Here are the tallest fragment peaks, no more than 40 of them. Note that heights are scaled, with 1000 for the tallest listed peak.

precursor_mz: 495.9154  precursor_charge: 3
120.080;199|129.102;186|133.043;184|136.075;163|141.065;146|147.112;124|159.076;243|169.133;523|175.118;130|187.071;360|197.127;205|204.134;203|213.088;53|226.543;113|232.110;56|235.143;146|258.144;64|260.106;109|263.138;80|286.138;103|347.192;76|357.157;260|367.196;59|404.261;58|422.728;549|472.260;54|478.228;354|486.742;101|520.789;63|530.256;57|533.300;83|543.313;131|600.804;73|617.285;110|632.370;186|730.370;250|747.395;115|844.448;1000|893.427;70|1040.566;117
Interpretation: GEVC[Carbamidomethyl]PVPDVETKR
Reliability: 0.99
Close rivals: none in contention
Theoretical neutral mass: 1484.7293 Da | Error: -3.3 ppm | Backbone bonds with an ion: 10 of 12 | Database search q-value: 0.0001 | From protein: Redox protein, regulator of disulfide bond formation (Ferpe_0831, H9UBQ4) | Protein positions: 14-26 | Protein's organism: Fervidobacterium pennivorans | Residues the ladder does not order: G1-E2, T11-K12
Peak annotations: 133.043 immonium C(cam); 159.076 a2; 169.133 PV-CO internal; 175.118 y1; 187.071 b2; 197.127 PV internal; 213.088 PD internal; 232.110 VC[Carbamidomethyl]-CO internal; 258.144 a3; 260.106 VC[Carbamidomethyl] internal; 286.138 b3; 357.157 VC[Carbamidomethyl]P internal; 404.261 y3; 422.728 y7²⁺; 472.260 y8²⁺; 520.789 y9²⁺; 533.300 y4; 600.804 y10²⁺; 632.370 y5; 730.370 y6-NH3; 747.395 y6; 844.448 y7; 1040.566 y9

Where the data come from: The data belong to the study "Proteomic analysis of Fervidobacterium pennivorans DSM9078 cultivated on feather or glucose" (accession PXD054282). The sample originates from Fervidobacterium pennivorans DSM 9078. The digest was prepared with trypsin. Instrument for these spectra: Orbitrap Exploris 480.